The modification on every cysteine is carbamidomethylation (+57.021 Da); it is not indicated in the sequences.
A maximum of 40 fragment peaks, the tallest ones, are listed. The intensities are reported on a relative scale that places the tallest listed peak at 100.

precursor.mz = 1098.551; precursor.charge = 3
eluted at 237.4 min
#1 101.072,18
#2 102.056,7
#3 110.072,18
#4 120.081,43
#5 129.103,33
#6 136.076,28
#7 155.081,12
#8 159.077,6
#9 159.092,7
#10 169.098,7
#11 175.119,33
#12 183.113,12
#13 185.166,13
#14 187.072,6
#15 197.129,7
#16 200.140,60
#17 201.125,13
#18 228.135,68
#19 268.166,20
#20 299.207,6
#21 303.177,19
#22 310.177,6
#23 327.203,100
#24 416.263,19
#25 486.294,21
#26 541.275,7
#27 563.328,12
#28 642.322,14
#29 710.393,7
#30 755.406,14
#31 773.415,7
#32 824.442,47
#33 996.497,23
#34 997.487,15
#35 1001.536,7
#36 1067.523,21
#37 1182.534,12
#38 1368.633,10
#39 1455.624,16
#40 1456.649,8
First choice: NLVLPGIGSFTIIDGNQVSGEDAGN(deam)NFFLQR
Probability correct: 85%
Runners-up: -
Modified residues: deamidation on N25 | Theoretical neutral mass: 3292.6364 Da | Matched intensity: 71% | Protein match: NEDD8-activating enzyme E1 regulatory subunit (NAE1, Q13564) | Position in protein: 48-78 | Precursor neutral mass: 3292.631 Da | Order taken from the database: N1-L2, L4-V18, G20-E21, G24-N25
Matched peaks:
| m/z | ion |
|---|---|
| 327.203 | b3 |
| 228.135 | b2 |
| 200.140 | a2 |
| 824.442 | y6 |
| 120.081 | immonium F |
| 175.119 | y1 |
| 996.497 | y8 |
| 1067.523 | y9 |
| 268.166 | internal LPG |
| 303.177 | y2 |
| 416.263 | y3 |
| 101.072 | immonium Q |
| 1455.624 | y13 |
| 563.328 | y4 |
| 155.081 | internal PG |
| 1182.534 | y10 |
| 1368.633 | y12 |
| 102.056 | immonium E |
| 710.393 | y5 |
| 310.177 | b3-17 |
| 187.072 | internal GE |
| 299.207 | a3 |
| 159.077 | internal GE-28 |

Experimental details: The sample material stems from Homo sapiens. Recorded for this sample: material: peripheral blood mononuclear cells; treatment: untreated control; extract: cytoplasmic proteins; method: LC-MS/MS, Q Exactive. Proteolysis was carried out with trypsin. The fragmentation method was HCD.